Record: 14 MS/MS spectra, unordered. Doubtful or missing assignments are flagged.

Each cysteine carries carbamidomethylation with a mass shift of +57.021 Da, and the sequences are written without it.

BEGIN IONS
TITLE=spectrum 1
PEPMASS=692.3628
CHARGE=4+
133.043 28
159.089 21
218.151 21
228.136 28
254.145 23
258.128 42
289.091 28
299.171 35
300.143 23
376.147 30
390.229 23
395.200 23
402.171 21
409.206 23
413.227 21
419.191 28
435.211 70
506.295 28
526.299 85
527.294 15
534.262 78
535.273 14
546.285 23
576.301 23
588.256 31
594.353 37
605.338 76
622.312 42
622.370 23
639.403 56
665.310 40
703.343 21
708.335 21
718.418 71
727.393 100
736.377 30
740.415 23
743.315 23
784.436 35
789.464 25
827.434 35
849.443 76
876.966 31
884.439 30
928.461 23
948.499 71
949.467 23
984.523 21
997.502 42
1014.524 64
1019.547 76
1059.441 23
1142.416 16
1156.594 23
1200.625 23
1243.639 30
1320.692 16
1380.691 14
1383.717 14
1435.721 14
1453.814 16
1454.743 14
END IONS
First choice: VQINAICSQWLPISHAVLAMVCQK
Assignment confidence: 99%
Could also be: none close
Protein: Elongation factor-like GTPase 1 (EFL1, Q7Z2Z2); Neutral mass: 2765.422 Da
Fragment ions: 133.043 imm C(cam); 228.136 b2; 299.171 internal INA; 526.299 b5; 534.262 y4; 605.338 internal PISHAV; 622.312 y11^2; 665.310 y5; 727.393 y13^2; 849.443 y7; 876.966 y15^2; 948.499 y8; 984.523 y17^2; 1019.547 y9; 1156.594 y10; 1243.639 y11; 1383.717 precursor^2

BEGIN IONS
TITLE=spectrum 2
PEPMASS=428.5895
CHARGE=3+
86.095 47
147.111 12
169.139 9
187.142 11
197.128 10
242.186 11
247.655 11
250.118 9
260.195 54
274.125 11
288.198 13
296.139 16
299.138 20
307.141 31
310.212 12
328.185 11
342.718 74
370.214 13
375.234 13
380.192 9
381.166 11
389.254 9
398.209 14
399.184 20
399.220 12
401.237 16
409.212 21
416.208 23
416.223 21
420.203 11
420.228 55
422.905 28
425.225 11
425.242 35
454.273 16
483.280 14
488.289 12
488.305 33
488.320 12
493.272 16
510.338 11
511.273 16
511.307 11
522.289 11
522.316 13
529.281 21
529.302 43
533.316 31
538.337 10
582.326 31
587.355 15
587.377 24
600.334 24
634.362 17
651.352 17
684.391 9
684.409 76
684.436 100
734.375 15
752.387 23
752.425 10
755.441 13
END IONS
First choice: QSTVLAPVIDLK
Assignment confidence: 99%
Could also be: none close
Protein: Splicing factor 45 (RBM17, Q96I25); Neutral mass: 1282.747 Da
Fragment ions: 86.095 imm L/I; 147.111 y1; 242.186 y2-H2O; 260.195 y2; 299.138 b3-H2O; 310.212 internal PVI; 328.185 internal VID; 342.718 y6^2; 398.209 b4-H2O; 399.184 b4-NH3; 401.237 internal STVL; 416.208 b4; 425.242 internal PVID; 488.305 y4; 529.302 b5; 582.326 b6-H2O; 587.377 y5; 600.334 b6; 684.436 y6

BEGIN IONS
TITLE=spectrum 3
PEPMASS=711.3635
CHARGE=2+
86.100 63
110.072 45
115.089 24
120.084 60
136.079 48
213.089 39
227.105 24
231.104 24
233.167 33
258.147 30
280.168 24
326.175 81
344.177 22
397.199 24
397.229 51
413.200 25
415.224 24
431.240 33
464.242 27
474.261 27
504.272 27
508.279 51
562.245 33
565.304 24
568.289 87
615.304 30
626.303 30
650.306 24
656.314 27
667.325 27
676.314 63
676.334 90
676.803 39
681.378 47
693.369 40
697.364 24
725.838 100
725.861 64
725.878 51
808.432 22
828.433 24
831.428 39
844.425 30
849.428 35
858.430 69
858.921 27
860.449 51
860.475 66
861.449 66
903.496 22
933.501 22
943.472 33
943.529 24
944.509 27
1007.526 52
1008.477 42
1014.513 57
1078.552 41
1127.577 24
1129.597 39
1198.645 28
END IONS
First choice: ETLAFPLWESTK
Assignment confidence: 90%
Could also be: none close
Protein: DmX-like protein 1 (DMXL1, Q9Y485); Neutral mass: 1420.712 Da
Fragment ions: 120.084 imm F; 213.089 b2-H2O; 326.175 b3-H2O; 344.177 b3; 415.224 b4; 464.242 y4; 504.272 y8^2; 650.306 y5; 860.449 y7; 1007.526 y8; 1078.552 y9

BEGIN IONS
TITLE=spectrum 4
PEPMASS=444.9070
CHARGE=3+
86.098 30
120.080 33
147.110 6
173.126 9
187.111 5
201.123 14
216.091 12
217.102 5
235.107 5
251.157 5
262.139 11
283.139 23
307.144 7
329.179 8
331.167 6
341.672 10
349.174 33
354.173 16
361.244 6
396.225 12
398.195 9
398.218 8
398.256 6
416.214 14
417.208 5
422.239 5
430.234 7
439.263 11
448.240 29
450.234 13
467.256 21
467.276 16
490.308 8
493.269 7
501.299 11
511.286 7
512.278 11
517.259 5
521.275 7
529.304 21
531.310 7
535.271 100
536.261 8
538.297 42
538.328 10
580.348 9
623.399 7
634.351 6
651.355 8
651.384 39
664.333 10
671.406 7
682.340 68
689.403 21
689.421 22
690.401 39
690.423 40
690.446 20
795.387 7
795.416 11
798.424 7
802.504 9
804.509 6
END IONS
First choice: APGQLALFSVSDK
Assignment confidence: 99%
Could also be: none close
Protein: Bifunctional purine biosynthesis protein ATIC (ATIC, P31939); Neutral mass: 1331.699 Da
Fragment ions: 86.098 imm L/I; 120.080 imm F; 147.110 y1; 235.107 internal FS; 262.139 y2; 283.139 internal PGQ; 331.167 y3-H2O; 341.672 y6^2; 349.174 y3; 354.173 b4; 396.225 internal PGQL; 398.218 y7^2; 430.234 y4-H2O; 439.263 a5; 448.240 y4; 450.234 b5-NH3; 467.256 b5; 517.259 y5-H2O; 521.275 b6-NH3; 535.271 y5; 538.297 b6; 580.348 internal PGQLAL; 634.351 b7-NH3; 651.384 b7; 664.333 y6-H2O; 682.340 y6; 795.416 y7

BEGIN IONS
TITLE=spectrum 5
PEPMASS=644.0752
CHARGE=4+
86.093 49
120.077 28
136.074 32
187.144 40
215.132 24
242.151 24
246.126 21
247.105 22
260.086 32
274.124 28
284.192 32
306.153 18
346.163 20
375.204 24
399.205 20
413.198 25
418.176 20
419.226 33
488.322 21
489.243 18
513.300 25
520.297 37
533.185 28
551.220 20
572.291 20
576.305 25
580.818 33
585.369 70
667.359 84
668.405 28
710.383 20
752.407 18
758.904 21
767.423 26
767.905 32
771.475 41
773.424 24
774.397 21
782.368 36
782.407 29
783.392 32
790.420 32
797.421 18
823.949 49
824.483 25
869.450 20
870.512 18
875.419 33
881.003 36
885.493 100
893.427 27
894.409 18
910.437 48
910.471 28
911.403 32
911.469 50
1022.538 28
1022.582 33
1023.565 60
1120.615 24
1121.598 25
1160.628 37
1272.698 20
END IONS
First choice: TILQGNYIQYSGDPLQDFTLMR
Assignment confidence: 60%
Could also be: none close
Neutral mass: 2572.272 Da
Fragment ions: 136.074 imm Y; 187.144 a2; 260.086 internal SGD; 513.300 b5; 520.297 y4; 667.359 y5; 790.420 b7; 885.493 b8-H2O; 893.427 y7-NH3; 910.437 y7

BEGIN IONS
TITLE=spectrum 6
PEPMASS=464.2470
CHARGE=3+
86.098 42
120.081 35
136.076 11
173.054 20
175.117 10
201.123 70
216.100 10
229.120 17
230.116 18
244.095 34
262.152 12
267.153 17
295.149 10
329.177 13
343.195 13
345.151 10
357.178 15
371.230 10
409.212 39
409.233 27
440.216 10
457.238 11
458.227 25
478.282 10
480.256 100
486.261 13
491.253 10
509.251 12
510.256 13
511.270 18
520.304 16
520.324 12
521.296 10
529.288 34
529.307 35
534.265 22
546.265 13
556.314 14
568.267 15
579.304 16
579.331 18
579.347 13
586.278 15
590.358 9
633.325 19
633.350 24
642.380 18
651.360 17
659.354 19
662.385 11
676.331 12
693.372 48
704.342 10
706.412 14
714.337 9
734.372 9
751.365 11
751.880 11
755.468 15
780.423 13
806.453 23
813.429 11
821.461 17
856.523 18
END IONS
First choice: SLQQSLTQTQEK
Assignment confidence: 90%
Could also be: none close
Protein: Polyamine-modulated factor 1-binding protein 1 (PMFBP1, Q8TBY8); Neutral mass: 1389.719 Da
Fragment ions: 86.098 imm L/I; 201.123 b2; 329.177 b3; 440.216 b4-NH3; 457.238 b4; 633.325 y5; 734.372 y6

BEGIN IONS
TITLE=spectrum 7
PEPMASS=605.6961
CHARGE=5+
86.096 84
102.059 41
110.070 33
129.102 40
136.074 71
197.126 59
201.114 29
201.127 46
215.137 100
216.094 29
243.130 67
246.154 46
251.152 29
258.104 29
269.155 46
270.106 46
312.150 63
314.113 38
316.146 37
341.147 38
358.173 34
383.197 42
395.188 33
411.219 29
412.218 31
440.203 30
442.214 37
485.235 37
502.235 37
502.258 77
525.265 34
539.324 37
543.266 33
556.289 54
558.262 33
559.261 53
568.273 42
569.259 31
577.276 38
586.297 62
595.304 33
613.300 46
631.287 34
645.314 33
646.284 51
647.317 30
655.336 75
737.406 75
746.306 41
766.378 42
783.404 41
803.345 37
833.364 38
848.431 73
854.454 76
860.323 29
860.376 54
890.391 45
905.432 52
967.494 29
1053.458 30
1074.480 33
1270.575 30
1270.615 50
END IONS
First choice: QGTAVEVEAESLDPTVKPVDVGGDEPEEK
Assignment confidence: 90%
Could also be: none close
Protein: Nuclear autoantigenic sperm protein (NASP, P49321); Neutral mass: 3023.444 Da
Fragment ions: 86.096 imm L/I; 129.102 y1-H2O; 270.106 b3-NH3; 316.146 y5^2; 341.147 b4-NH3; 358.173 b4; 502.258 y4; 525.265 internal PVDVGG; 568.273 b6-H2O; 569.259 b6-NH3; 631.287 y5; 746.306 y6; 803.345 y7; 848.431 y16^2; 860.376 y8; 967.494 b19-NH3^2; 1270.575 y12

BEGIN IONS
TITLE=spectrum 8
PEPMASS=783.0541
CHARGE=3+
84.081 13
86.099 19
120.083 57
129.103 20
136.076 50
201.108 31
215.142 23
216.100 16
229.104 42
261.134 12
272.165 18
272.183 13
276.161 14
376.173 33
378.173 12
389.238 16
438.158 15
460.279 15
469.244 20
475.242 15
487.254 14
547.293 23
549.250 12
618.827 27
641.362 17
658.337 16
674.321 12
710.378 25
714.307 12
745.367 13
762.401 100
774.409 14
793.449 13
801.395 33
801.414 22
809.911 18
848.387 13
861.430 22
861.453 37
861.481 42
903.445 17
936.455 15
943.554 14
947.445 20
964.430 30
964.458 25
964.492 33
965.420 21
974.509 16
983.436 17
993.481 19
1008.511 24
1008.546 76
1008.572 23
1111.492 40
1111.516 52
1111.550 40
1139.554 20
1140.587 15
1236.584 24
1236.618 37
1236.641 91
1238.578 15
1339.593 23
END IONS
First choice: KLGVENCYFPMFVSQSALEK
Assignment confidence: 99%
Could also be: none close
Protein: Bifunctional glutamate/proline--tRNA ligase (EPRS1, P07814); Neutral mass: 2346.140 Da
Fragment ions: 84.081 imm K-NH3; 86.099 imm L/I; 120.083 imm F; 129.103 y1-H2O; 136.076 imm Y; 216.100 internal SQ; 276.161 y2; 376.173 internal FPM; 389.238 y3; 460.279 y4; 475.242 internal PMFV; 618.827 y11^2; 641.362 b6; 658.337 y6-NH3; 745.367 y7-NH3; 762.401 y7; 801.395 b7; 861.481 y8; 947.445 b8-NH3; 964.458 b8; 1008.546 y9; 1111.516 b9; 1139.554 y10; 1236.641 y11; 1339.593 b11

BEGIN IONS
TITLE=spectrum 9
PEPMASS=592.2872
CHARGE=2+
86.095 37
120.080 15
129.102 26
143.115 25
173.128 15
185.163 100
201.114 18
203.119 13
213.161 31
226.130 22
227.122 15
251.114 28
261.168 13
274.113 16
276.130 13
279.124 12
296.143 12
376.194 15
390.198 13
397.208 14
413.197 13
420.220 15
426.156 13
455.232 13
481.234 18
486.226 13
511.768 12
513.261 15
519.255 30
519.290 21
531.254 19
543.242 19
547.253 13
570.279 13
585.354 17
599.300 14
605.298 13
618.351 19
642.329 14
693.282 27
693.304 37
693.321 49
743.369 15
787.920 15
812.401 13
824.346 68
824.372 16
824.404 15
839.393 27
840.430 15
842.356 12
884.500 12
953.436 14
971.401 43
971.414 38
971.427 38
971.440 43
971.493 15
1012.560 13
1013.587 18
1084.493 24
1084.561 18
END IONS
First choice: VLFMSSEENK
Assignment confidence: 99%
Could also be: none close
Protein: Glycoprotein-N-acetylgalactosamine 3-beta-galactosyltransferase 1 (C1GALT1, Q9NS00); Neutral mass: 1182.560 Da
Fragment ions: 86.095 imm L/I; 120.080 imm F; 129.102 y1-H2O; 185.163 a2; 213.161 b2; 390.198 y3; 693.304 y6; 824.346 y7; 971.414 y8; 1084.493 y9

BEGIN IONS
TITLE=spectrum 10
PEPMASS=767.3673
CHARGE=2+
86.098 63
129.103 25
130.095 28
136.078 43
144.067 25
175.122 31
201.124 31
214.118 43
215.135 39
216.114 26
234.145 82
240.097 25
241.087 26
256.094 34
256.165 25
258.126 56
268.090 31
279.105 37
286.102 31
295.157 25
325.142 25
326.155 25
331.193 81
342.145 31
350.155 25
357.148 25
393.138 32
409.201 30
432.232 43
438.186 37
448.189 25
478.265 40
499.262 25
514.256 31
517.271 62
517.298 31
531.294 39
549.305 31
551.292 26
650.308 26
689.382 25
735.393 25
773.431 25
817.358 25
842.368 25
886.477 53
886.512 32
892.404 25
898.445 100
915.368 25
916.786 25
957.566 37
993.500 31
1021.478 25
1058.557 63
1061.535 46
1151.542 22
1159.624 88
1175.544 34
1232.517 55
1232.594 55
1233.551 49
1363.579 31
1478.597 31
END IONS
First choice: IGTSNYYWAFPSK
Assignment confidence: 99%
Could also be: none close
Protein: Meiotic nuclear division protein 1 homolog (MND1, Q9BWT6); Neutral mass: 1532.720 Da
Fragment ions: 86.098 imm L/I; 129.103 y1-H2O; 136.078 imm Y; 234.145 y2; 331.193 y3; 478.265 y4; 531.294 y5-H2O; 549.305 y5; 735.393 y6; 898.445 y7; 1175.544 y9

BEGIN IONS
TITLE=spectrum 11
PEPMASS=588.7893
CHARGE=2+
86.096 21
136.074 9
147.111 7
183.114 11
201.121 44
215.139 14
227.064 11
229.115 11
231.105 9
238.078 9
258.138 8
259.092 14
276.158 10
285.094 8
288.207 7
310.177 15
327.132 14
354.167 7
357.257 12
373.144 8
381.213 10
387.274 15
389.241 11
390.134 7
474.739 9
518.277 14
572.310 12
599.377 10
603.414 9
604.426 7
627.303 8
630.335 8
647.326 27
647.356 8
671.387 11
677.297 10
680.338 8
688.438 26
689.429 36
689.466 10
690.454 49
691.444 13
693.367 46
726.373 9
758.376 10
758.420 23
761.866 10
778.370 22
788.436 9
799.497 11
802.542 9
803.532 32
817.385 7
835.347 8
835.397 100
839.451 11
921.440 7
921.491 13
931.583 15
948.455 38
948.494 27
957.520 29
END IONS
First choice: EVLGMEELEK
Assignment confidence: 99%
Could also be: none close
Protein: Vertnin (VRTN, Q9H8Y1); Neutral mass: 1175.564 Da
Fragment ions: 86.096 imm L/I; 147.111 y1; 201.121 a2; 229.115 b2; 276.158 y2; 381.213 b4-H2O; 389.241 y3; 390.134 internal MEE; 474.739 y8^2; 518.277 y4; 647.326 y5; 778.370 y6; 817.385 y7-H2O; 835.397 y7; 948.455 y8

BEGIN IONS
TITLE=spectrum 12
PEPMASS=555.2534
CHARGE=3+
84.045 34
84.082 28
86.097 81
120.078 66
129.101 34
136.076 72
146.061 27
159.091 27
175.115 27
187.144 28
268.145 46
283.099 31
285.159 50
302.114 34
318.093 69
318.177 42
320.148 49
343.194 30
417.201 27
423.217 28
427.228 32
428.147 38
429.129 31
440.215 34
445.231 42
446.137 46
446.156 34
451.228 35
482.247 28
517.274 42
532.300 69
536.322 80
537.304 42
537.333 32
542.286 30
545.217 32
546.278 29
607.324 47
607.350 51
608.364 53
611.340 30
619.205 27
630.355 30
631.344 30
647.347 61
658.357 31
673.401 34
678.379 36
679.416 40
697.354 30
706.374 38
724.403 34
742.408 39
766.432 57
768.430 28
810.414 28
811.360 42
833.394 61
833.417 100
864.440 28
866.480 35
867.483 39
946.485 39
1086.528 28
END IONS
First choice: [Acetyl]-MQSDDVIWDTLGNK
Assignment confidence: 99%
Could also be: none close
Protein: Protein MAK16 homolog (MAK16, Q9BXY0); Neutral mass: 1662.738 Da
Fragment ions: 84.045 imm Q-NH3; 84.082 imm K-NH3; 86.097 imm L/I; 129.101 y1-H2O; 146.061 a1; 159.091 imm W; 302.114 b2; 318.177 y3; 532.300 y5; 619.205 b5; 647.347 y6; 833.417 y7; 946.485 y8

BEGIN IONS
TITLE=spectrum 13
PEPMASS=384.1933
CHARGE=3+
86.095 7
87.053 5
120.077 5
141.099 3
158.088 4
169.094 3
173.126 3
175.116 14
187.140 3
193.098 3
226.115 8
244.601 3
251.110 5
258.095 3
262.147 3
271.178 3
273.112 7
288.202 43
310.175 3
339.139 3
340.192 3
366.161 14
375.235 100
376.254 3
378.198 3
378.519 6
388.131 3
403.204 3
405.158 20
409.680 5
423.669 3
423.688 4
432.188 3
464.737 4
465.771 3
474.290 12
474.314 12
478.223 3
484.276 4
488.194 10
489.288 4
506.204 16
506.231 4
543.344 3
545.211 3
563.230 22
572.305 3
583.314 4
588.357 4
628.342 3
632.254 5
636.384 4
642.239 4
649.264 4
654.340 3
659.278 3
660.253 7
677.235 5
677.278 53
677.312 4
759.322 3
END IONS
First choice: CPFTGNVSIR
Assignment confidence: 99%
Could also be: none close
Protein: Small ribosomal subunit protein uS17 (RPS11, P62280); Neutral mass: 1149.558 Da
Fragment ions: 86.095 imm L/I; 175.116 y1; 258.095 b2; 271.178 y2-NH3; 288.202 y2; 375.235 y3; 378.198 precursor-H2O^3; 378.519 precursor-NH3^3; 405.158 b3; 488.194 b4-H2O; 506.204 b4; 545.211 b5-H2O; 563.230 b5; 588.357 y5; 628.342 y6-NH3; 660.253 b6-NH3; 677.278 b6; 759.322 b7-NH3

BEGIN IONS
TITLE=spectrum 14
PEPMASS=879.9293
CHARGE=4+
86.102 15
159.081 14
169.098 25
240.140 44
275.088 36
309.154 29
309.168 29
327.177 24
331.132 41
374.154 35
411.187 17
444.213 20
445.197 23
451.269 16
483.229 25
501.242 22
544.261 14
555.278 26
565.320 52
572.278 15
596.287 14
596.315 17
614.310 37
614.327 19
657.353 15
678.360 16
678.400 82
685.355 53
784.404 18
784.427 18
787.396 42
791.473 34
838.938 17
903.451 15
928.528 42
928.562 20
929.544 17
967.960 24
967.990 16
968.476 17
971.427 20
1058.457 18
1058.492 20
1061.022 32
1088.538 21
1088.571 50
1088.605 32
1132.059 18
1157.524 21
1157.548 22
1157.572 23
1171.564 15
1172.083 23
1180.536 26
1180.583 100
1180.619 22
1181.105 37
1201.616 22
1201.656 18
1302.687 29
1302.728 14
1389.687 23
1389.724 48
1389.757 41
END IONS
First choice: SAGDLGIAVCNVPAASVEETADSTLCHILNLYR
Assignment confidence: 99%
Could also be: none close
Protein: C-terminal-binding protein 1 (CTBP1, Q13363); Neutral mass: 3515.688 Da
Fragment ions: 169.098 internal PA; 444.213 b5; 445.197 internal SVEE; 451.269 y3; 483.229 b6-H2O; 555.278 internal PAASVE; 565.320 y4; 596.315 b7-H2O; 614.310 b7; 678.400 y5; 685.355 b8; 784.427 b9; 787.396 y21^3; 791.473 y6; 838.938 y14^2; 903.451 y15^2; 928.528 y7; 967.960 y16^2; 968.476 y26^3; 1058.492 b11; 1061.022 y18^2; 1088.571 y8; 1132.059 y20^2; 1157.572 b12; 1171.564 y21-H2O^2; 1172.083 y21-NH3^2; 1180.583 y21^2; 1201.656 y9; 1302.687 y10; 1389.724 y11

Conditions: Sample source (organism): Homo sapiens. Shotgun proteome profiling of a human induced pluripotent stem cell line using a long monolithic silica C18 column without prefractionation. Replicate injections were measured to build a protein database; no experimental comparison is designed. The protease here was trypsin. Tandem mass spectra were obtained on TripleTOF 5600.